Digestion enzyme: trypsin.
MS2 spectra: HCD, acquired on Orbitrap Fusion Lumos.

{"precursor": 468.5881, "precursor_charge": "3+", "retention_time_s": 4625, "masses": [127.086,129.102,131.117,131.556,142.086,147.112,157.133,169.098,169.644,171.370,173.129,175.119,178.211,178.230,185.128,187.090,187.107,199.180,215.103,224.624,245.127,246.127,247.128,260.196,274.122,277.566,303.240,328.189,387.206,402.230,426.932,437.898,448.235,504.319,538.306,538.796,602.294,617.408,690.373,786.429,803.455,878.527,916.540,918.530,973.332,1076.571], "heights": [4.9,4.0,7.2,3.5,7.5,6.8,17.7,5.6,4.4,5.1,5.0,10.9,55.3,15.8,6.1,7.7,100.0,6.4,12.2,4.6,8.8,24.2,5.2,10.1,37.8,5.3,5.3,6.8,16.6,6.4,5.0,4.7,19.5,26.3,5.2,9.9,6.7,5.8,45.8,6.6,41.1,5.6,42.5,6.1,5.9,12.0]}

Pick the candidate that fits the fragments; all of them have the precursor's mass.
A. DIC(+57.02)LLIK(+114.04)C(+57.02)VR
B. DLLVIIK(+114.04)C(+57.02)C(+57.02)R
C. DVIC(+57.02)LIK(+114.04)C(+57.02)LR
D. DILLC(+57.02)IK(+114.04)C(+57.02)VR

C: DVIC(+57.02)LIK(+114.04)C(+57.02)LR.

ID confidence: confident
Matched peaks: 187.11: a2, 690.37: y4, 916.54: y6, 803.46: y5, 274.12: IC(+57.02) internal, 246.13: IC(+57.02)-28 internal, 448.24: y3, 387.21: IC(+57.02)L internal, 215.10: b2, 1076.57: y7, 175.12: y1, 538.80: y7^2, 328.19: b3, 786.43: y5-17, 402.23: y5^2, 224.62: y3^2